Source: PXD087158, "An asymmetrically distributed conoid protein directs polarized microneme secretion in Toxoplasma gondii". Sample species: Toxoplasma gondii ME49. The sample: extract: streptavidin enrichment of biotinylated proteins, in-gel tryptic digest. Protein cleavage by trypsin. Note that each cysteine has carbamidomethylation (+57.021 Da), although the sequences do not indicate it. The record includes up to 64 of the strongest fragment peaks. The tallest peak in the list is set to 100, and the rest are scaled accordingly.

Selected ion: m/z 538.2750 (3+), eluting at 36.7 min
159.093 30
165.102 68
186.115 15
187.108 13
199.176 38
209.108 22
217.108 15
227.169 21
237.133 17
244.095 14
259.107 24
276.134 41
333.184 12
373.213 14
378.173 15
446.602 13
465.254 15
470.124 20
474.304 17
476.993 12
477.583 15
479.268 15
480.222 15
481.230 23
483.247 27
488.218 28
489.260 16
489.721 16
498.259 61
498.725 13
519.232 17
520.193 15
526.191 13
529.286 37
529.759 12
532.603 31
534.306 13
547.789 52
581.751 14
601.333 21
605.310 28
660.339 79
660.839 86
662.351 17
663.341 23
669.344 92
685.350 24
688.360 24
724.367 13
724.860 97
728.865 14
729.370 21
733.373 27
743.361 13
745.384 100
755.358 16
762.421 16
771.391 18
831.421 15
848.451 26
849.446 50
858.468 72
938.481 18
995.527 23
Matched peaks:
- 237.133: internal-VH
- 259.107: b2-NH3+
- 276.134: b2+
- 373.213: y3+
- 378.173: b6++
- 480.222: internal-QDVH
- 489.260: y9-H2O++
- 498.259: y9++
- 532.603: precursor-NH3+++
- 601.333: y5+
- 605.310: y11++
- 660.339: y12-H2O++
- 660.839: y12-NH3++
- 669.344: y12++
- 688.360: y6+
- 724.367: y13-H2O++
- 724.860: y13-NH3++
- 733.373: y13++
- 745.384: y7+
- 755.358: b6+
- 858.468: y8+
- 995.527: y9+
Peptide matches:
- FQQDVHLGSLDRPT (prob. 99%)
Modified residues: none
Chemical formula: C70H109N21O23
Calculated mass: 1611.8005 Da
Precursor error: +1.6 ppm
Bonds covered: 9 of 13
From protein: ER membrane protein complex subunit 3 (TGME49_230100, A0A125YFK0)
Protein positions: 273-286
Protein's organism: Toxoplasma gondii
Precursor neutral mass: 1611.803 Da
Residues whose order the peaks leave open: D4-V5, L10-D11, R12-T14